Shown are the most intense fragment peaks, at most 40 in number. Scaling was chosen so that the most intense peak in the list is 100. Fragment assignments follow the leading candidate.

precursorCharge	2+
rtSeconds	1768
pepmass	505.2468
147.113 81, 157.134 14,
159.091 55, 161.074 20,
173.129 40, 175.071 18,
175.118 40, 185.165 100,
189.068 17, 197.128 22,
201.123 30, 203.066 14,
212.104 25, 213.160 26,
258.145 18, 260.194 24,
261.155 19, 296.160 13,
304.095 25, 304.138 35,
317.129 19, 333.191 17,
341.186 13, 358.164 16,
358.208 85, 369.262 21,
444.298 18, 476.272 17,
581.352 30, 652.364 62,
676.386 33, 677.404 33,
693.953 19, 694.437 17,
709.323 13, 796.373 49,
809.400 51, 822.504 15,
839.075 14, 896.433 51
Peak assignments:
147.113: y1+
260.194: y2+
476.272: y4+
676.386: y6+
203.066: b2+
175.071: a2+
Putative IDs:
* DSMTVSELK (very strong, 99%)
Modified residues: none
Molecular formula: C41H72N10O17S
Error: -0.7 ppm
Matched intensity: 15%
Cleavages seen: 5 of 8
From protein: Ubiquitin-like protein ISG15 (ISG15, O02741)
Residues: 21-29
Species: Bos taurus
Measured neutral mass: 1008.479 Da

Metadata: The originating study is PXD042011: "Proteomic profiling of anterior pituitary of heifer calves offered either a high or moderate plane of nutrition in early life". This sample is of Bos taurus origin. Experimental condition: material: anterior pituitary; time: 21 weeks of age. Proteins were subjected to digestion with trypsin. Acquisition details: instrument Q Exactive HF, fragmentation HCD.